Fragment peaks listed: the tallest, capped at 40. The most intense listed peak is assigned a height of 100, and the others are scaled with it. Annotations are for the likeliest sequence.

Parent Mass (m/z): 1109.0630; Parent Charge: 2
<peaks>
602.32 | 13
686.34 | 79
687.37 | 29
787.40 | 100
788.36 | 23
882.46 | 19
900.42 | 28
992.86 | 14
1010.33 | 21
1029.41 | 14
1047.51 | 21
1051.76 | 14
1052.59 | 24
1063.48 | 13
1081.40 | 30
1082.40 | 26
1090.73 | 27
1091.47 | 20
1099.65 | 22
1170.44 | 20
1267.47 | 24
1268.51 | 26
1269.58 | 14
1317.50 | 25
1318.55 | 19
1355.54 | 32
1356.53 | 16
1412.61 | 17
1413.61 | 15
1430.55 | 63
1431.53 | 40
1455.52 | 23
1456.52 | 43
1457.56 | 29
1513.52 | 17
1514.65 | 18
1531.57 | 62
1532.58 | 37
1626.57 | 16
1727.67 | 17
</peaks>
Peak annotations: 686.34 -> y5+; 787.40 -> y6+; 900.42 -> y7+; 1047.51 -> y8+; 1170.44 -> b11+; 1317.50 -> b12+; 1430.55 -> b13+; 1531.57 -> b14+; 882.46 -> y7-H2O+; 1029.41 -> y8-H2O+; 1081.40 -> b10-H2O+; 1412.61 -> b13-H2O+; 687.37 -> y5+ isotope; 788.36 -> y6+ isotope; 1318.55 -> b12+ isotope; 1413.61 -> b13-H2O+ isotope; 1431.53 -> b13+ isotope; 1532.58 -> b14+ isotope
Proposed peptides: {"ATYVAISETYAFLTPDLWR": "90%"}
Molecular formula: C105H153N23O30; Theoretical neutral mass: 2216.1154 Da; Error: -1.8 ppm; Intensity explained: 58%; Bonds covered: 4 of 18; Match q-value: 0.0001; Source protein: Small ribosomal subunit protein uS5 (BEMITA_LOCUS6042, A0A7S5LJZ4); Residues whose order the peaks leave open: A1-A11, P15-R19

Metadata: The sample analysed here came from Bemisia tabaci. Sample details: material: whole adult insects; medium: cotton seedlings. The peptides come from proteins digested with trypsin. Instrument used: LTQ Orbitrap Velos. Fragment m/z values are accurate only to about 0.5.